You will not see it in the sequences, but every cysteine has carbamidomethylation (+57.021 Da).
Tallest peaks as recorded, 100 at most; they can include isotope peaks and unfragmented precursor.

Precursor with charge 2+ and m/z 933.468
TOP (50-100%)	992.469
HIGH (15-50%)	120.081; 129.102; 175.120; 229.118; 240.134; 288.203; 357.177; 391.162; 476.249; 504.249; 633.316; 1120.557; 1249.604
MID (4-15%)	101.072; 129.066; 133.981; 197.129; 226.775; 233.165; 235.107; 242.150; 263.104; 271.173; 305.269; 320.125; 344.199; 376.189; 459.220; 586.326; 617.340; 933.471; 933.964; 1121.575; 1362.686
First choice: GAIDFIEKPFDESELR
Confidence: 99%
Formula: C84H128N20O28
Matched intensity: 71%
Source protein: Response regulator transcription factor (H16_A1372, Q0KBW3)
Residues: 106-121
Organism: Cupriavidus necator
Observed mass: 1864.921 Da
Matched peaks: a2 at 101.072; immonium F at 120.081; b2 at 129.066; y1 at 175.120; int. ID at 229.118; int. DF-CO at 235.107; b3 at 242.150; int. DF at 263.104; y2-NH3 at 271.173; y2 at 288.203; b4 at 357.177; int. IDF at 376.189; a5 at 476.249; b5 at 504.249; y5 at 633.316; precursor^2 at 933.471; y8 at 992.469; y9 at 1120.557; y10 at 1249.604; y11 at 1362.686

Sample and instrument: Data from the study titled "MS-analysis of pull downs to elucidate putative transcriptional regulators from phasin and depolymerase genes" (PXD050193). The sample analysed here came from Cupriavidus necator H16. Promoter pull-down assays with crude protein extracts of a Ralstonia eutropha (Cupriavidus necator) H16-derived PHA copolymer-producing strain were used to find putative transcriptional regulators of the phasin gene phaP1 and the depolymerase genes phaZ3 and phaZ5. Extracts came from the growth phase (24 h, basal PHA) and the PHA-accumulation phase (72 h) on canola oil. The sample: strain: Re2058/pCB113 (derived from H16); material: promoter pull-down eluate from crude protein extract; medium: mineral salts medium with canola oil and urea; treatment: promoter DNA pull-down. Protease used: trypsin. Instrument for these spectra: Q Exactive HF. Fragments with a clear isotope pattern were recalculated as singly charged ions.